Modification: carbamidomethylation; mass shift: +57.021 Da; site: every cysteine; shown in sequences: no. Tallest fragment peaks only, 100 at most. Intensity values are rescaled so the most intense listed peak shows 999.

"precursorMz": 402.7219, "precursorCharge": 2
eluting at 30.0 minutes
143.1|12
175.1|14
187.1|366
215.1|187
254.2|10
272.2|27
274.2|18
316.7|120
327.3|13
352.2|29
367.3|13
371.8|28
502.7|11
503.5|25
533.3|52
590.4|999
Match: TLGMQVR
Assignment confidence: near certain
PTMs: none
Chemical formula: C33H61N11O10S
Theoretical neutral mass: 803.4324 Da
Precursor mass error: -3.9 ppm
Residues whose order the peaks leave open: M4-Q5, V6-R7
Identified fragments: 590.4 y5; 187.1 a2; 215.1 b2; 533.3 y4; 352.2 y6(2+); 272.2 b3; 274.2 y2

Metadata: Organisms in this study: Mus musculus and Rattus norvegicus. Brain membranes solubilized in ComplexioLyte buffers, immunoprecipitated, run briefly on SDS-PAGE, silver-stained lanes cut into 2-3 sections, in-gel trypsin digestion; nanoLC C18 acetic acid/acetonitrile gradient, Orbitrap Elite positive mode, top-10 CID. Protease: trypsin. The experiment used CID for fragmentation. Low-resolution MS/MS; allow 0.5 m/z on fragment masses.